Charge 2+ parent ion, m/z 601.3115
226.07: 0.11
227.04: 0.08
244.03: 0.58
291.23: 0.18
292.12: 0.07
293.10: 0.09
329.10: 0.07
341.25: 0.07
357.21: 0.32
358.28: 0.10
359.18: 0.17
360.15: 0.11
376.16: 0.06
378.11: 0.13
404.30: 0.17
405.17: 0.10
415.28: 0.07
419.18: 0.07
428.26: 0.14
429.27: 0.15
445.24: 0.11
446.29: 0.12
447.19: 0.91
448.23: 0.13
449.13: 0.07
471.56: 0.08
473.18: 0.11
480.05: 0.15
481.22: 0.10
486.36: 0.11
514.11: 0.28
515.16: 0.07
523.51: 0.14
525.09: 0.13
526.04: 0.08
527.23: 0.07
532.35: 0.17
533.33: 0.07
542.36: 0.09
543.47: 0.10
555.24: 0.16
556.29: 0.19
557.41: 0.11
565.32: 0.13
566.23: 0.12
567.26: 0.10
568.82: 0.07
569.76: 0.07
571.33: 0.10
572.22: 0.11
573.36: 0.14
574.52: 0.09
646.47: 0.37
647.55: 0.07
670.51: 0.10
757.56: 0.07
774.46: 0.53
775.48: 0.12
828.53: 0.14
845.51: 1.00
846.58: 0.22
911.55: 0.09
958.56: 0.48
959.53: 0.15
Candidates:
* DQIAQNGALGSK | 0.50
* DQLAQNGALGSK | 0.50
Measured neutral mass: 1200.608 Da
Identified fragments for the first candidate:
226.07  b2-H2O
244.03  b2
291.23  y3
329.10  a3
357.21  b3
358.28  b3 M+1
404.30  y4
428.26  b4
480.05  y10++
532.35  y6
533.33  y6 M+1
556.29  b5
646.47  y7
647.55  y7 M+1
670.51  b6
757.56  y8-NH3
774.46  y8
775.48  y8 M+1
845.51  y9
846.58  y9 M+1
911.55  b9
958.56  y10
959.53  y10 M+1

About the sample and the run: The sample was taken from Trypanosoma cruzi Dm28c. The sample: strain: Dm28c; treatment: pull-down bait TceIF4AIII. The digest was prepared with trypsin. Which instrument? LTQ Orbitrap XL ETD. Fragments were measured at unit resolution, so match them within 0.5 m/z.